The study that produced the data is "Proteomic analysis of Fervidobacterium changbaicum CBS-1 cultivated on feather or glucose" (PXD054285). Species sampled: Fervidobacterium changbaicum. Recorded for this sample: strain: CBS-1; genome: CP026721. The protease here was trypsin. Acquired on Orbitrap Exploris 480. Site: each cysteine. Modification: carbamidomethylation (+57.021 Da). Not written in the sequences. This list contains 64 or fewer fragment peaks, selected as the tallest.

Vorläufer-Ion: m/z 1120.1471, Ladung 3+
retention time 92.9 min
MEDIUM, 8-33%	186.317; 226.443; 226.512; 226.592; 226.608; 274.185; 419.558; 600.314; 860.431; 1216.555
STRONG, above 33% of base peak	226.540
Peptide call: NGEMEADVVEVMACNYGCIGGGGQPYPNDVR (60%); or anything else (40%)
Peak assignments:
274.185,y2
600.314,y5
860.431,y7
1216.555,y12